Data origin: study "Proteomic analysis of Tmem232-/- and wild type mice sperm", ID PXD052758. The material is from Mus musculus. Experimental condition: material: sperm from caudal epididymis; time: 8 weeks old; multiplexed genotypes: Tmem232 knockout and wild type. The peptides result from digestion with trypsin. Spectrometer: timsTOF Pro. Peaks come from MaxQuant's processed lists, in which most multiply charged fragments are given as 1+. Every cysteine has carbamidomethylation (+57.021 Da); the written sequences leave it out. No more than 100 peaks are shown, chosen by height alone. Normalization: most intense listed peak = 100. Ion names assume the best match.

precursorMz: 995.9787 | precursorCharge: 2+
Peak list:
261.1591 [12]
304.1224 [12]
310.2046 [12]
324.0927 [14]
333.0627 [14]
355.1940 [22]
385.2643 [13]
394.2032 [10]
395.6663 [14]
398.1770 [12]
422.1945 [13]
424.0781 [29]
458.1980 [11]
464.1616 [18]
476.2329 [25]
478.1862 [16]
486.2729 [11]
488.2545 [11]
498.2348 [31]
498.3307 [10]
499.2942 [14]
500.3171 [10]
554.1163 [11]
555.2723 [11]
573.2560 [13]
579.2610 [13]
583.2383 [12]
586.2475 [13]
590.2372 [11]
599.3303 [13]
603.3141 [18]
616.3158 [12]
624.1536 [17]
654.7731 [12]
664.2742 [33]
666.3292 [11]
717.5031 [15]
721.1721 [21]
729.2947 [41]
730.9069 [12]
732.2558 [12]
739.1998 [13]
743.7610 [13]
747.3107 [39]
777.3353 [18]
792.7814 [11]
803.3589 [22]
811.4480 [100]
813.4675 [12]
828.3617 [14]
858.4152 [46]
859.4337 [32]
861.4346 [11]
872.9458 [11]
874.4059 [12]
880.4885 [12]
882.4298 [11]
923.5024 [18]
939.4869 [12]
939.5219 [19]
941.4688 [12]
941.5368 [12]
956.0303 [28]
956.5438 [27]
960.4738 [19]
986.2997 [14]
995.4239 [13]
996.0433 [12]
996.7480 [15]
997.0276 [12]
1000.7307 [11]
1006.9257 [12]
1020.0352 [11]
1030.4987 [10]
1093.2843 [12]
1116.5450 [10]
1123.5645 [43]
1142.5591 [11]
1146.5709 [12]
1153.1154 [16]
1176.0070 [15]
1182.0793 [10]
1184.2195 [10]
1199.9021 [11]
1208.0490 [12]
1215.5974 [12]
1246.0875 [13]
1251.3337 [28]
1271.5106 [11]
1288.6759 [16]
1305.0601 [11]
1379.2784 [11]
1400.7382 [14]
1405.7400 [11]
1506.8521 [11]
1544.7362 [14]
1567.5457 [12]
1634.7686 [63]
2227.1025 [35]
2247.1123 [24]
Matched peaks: y3 at 476.2329, y6 at 858.4152, y13 at 1634.7686, b5 at 555.2723
Best candidate: EVQPTTFCGIPWVWDR
How sure: 90%
Mods: only the fixed ones; Chemical formula: C92H131N23O25S; Monoisotopic mass: 1989.9407 Da; Error: +1.1 ppm; Explained intensity: 8%; Bond coverage: 4 of 15; Source protein: long-chain-fatty-acid--CoA ligase (Acsbg3, Q08EE8); Position in protein: 346-361; Protein's organism: Mus musculus; Residues whose order the peaks leave open: E1-Q3, P4-T5, T6-I10, P11-V13, W14-R16